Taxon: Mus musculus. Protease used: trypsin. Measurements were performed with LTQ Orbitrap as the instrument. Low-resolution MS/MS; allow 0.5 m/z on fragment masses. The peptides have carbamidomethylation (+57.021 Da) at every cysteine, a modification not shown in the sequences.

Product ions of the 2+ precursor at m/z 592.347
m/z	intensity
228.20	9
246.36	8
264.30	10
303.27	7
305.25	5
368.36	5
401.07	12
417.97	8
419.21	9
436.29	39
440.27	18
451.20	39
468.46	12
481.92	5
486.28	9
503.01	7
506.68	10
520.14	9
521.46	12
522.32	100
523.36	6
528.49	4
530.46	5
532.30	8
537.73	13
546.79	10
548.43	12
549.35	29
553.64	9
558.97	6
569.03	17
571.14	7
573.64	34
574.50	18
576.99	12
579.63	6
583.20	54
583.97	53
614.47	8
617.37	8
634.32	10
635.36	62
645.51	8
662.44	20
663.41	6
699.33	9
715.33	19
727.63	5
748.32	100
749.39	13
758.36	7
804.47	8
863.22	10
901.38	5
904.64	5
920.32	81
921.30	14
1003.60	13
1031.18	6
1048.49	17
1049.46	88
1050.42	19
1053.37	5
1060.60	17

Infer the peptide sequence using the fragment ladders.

The precursor at m/z 592.347, charge 2+, has a neutral mass of 1182.679 Da.

Stepping through the y ions from the C-terminus, beginning from water plus a proton (19.018):
y? 451.20: +432.18 = residues left unassigned
y? 522.32: +71.12 = A
y? 635.36: +113.04 = L/I
y? 748.32: +112.96 = L/I
y? 920.32: +172.00 = a mass that would fit A + T, or D + G
y? 1049.46: +129.14 = E
Gap from the last y ion to MH+: 134.23 = residues left unassigned

Here is the b series, read from the N-terminus and starting from a proton (1.007):
b? 264.30: +263.29 = residues left unassigned
b? 436.29: +171.99 = a mass that would fit A + T, or D + G
b? 549.35: +113.06 = L/I
b? 662.44: +113.09 = L/I
b? 804.47: +142.03 = tentatively A + A
b? 1003.60: +199.13 = a mass that would fit A + K/Q
The whole peptide (MH+ - H2O) lies 162.08 above the last b ion, matching residues left unassigned

From b 804.47, y 451.20 and the neutral mass: 70.98 = A

Reading, N- to C-terminus: <gap 134.23>E<gap 171.99>LLAA<gap 199.13><gap 162.08> (unresolved stretches are given as masses). I and L are not distinguished.

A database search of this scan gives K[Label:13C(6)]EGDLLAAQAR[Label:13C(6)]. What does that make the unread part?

134.23 = K[Label:13C(6)] (calculated 134.115)
171.99 = GD (calculated 172.048)
199.13 = QA (calculated 199.096)
162.08 = R[Label:13C(6)] (calculated 162.121)
Calculated mass 1182.676 Da; observed 1182.679 Da.

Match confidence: near certain
Matched peaks:
ion	m/z
y4	451.20
y5	522.32
y6	635.36
y7	748.32
y9	920.32
y10	1049.46
b2	264.30
b4	436.29
b5	549.35
b6	662.44
b8	804.47
b10	1003.60
y6-H2O	617.37
b3-H2O	303.27
b4-NH3	419.21
b5-NH3	532.30
b7-H2O	715.33
precursor-H2O(2+)	583.20
y5 iso1	523.36
b6 iso1	663.41
y7 iso1	749.39
y9 iso1	921.30
y10 iso1	1050.42